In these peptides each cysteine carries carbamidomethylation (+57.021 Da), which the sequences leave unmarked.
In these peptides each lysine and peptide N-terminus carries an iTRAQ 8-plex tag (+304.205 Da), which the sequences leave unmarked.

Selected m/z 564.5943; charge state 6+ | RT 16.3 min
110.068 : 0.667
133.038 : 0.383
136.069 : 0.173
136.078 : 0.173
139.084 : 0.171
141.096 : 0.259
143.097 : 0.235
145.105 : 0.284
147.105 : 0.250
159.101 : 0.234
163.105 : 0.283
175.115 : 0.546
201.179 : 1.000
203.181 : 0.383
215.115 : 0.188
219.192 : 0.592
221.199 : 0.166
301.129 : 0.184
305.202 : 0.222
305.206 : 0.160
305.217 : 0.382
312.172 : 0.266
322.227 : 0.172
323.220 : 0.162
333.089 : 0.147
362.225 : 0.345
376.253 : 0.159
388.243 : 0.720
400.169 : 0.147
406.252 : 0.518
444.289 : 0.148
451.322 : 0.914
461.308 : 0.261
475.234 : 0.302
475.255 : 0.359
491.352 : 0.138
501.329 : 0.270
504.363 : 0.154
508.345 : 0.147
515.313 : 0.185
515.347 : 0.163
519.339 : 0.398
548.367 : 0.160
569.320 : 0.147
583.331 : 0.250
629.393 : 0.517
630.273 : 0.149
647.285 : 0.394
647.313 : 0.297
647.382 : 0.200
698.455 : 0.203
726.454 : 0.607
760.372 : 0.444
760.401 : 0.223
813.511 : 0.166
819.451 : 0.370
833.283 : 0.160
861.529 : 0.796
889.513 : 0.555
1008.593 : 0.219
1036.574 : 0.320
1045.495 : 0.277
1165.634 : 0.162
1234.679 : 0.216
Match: RAPPYFECTCGDTFDHCPAACNK
Confidence in the match: fairly confident, 90%
PTMs: only the fixed ones
Chemical formula: C130[13C]14H216N40[15N]2O44S4
Monoisotopic mass: 3381.5249 Da
Error: -0.8 ppm
Bond coverage: 7 of 22
Source protein: Bowman-Birk type proteinase inhibitor B-II (P01067)
Protein positions: 14-36
Stretches of unproven order: A2-P3, C8-N22
Ion assignments: 451.322: y1, 110.068: Imm-H, 726.454: b4, 889.513: b5, 629.393: b3, 1036.574: b6, 461.308: b1, 1008.593: a6, 698.455: a4, 515.313: b2-NH3, 136.078: Imm-Y, 1165.634: b7, 504.363: a2

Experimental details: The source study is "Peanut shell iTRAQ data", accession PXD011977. The biological material was derived from Arachis hypogaea. Sample conditions: run type: fraction series; material: shell; extract: high-pH reversed-phase peptide fraction; itraq channels: mixed treatment conditions. The peptides come from proteins digested with trypsin. The instrument in this experiment was TripleTOF 5600.